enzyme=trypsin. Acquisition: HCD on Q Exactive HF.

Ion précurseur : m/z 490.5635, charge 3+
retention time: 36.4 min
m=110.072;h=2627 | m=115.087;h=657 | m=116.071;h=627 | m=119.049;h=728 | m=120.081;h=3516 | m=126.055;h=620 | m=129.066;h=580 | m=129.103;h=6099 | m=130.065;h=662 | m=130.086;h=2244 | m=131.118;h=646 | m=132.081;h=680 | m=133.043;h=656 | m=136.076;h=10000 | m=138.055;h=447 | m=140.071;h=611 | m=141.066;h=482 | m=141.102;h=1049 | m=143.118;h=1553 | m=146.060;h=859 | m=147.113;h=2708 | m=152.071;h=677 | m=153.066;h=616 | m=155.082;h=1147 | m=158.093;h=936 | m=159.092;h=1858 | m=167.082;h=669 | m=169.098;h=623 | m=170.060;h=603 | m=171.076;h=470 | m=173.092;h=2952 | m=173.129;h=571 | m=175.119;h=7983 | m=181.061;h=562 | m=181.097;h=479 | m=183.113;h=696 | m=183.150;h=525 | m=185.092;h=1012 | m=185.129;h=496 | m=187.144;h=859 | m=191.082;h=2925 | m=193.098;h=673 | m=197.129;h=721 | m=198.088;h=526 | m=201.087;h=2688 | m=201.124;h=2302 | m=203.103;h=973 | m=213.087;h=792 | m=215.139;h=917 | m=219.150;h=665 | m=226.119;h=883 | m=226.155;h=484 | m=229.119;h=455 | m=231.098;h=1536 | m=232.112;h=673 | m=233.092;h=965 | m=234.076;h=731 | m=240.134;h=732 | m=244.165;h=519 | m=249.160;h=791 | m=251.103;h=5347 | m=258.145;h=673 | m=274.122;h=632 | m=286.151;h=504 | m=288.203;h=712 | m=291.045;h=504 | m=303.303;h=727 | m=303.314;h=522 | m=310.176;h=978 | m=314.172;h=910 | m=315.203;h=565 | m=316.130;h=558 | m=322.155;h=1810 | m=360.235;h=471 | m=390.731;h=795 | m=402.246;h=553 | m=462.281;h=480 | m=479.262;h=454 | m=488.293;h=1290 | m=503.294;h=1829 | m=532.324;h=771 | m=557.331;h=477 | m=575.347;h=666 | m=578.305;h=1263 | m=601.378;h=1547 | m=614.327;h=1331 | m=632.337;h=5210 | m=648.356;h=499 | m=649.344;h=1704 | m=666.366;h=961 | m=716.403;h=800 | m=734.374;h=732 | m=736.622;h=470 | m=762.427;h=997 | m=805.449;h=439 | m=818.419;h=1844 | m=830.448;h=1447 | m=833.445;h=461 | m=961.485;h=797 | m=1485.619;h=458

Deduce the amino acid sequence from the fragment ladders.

The precursor sits at m/z 490.5635 with charge 3+, so the neutral mass is 1468.669 Da.

y series read C-terminus first; origin at water plus a proton (19.018):
y1 175.119: +156.101 = R
y2 360.235: +185.116 = K(+57.02)
y3 488.293: +128.058 = Q
y4 601.378: +113.085 = L/I
y5 716.403: +115.025 = D
y6 830.448: +114.045 = N
y7 961.485: +131.037 = M
Going from the last y ion to the whole peptide (MH+): 508.19 = an unresolved gap

Sequence with mass gaps: [gap 508.19]MNDLQK[+57.0215]R. I and L are not distinguished.

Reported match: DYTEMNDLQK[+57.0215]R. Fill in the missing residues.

DYTE weighs 508.181, for the gap of 508.19.
Whole peptide: calculated 1468.662 Da, measured 1468.669.

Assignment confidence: 90%
Explained peaks: 136.076 Y immonium | 158.093 y1-NH3 | 175.119 y1 | 251.103 a2 | 360.235 y2 | 488.293 y3 | 601.378 y4 | 716.403 y5 | 830.448 y6 | 961.485 y7